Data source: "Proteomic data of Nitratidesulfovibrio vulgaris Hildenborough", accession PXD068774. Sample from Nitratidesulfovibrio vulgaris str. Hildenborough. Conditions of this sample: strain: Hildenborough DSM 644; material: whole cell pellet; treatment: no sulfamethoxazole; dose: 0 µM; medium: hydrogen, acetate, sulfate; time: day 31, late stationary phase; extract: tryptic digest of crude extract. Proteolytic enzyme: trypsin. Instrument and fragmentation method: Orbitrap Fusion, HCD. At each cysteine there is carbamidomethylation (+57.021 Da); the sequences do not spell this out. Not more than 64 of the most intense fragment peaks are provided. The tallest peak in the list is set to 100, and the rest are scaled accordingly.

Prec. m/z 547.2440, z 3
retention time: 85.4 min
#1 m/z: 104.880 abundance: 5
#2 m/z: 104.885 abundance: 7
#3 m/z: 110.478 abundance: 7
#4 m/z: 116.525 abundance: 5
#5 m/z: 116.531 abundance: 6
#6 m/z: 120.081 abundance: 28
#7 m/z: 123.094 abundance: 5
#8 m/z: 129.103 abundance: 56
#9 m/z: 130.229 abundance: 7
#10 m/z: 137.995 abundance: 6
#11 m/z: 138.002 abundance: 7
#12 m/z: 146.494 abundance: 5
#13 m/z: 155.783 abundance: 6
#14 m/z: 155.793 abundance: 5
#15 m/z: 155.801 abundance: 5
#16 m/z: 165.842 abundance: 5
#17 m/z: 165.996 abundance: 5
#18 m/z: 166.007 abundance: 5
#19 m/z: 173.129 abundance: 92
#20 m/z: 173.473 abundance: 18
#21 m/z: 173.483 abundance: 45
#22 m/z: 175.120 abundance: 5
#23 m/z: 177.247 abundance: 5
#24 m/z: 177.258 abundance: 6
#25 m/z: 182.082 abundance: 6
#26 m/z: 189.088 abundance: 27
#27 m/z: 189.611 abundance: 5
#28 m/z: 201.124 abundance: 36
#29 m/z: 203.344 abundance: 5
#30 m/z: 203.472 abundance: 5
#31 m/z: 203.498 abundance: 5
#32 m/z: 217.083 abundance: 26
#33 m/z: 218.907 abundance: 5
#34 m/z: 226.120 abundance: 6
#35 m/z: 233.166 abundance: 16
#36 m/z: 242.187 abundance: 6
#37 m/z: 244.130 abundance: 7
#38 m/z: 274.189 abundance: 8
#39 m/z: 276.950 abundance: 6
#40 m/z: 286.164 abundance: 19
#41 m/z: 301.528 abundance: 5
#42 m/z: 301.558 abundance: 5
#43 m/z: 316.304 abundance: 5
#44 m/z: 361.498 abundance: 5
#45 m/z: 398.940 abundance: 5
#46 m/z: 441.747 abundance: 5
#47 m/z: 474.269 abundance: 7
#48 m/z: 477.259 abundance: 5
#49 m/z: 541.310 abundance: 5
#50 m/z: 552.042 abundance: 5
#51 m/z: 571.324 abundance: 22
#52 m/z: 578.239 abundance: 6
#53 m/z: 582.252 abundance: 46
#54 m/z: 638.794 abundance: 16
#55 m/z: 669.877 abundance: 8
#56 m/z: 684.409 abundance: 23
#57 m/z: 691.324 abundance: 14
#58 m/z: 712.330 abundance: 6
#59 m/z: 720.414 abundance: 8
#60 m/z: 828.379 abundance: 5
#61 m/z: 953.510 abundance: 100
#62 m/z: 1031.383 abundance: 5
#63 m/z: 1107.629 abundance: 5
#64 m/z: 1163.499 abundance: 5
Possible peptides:
  SEFIGYDHLCGEGR	0.99
Mods: only the fixed ones; Mass error: +0.3 ppm; Share of listed intensity explained: 22%; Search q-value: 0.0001; Protein's organism: Nitratidesulfovibrio vulgaris; Residues whose order the peaks leave open: S1-E2, G5-D7, C10-G13
Fragment assignments: 120.08 -> Imm-F | 175.12 -> y1+ | 189.09 -> a2+ | 217.08 -> b2+ | 578.24 -> y5+ | 582.25 -> y10++ | 638.79 -> y11++ | 691.32 -> y6+ | 712.33 -> y12++ | 828.38 -> y7+ | 1163.50 -> y10+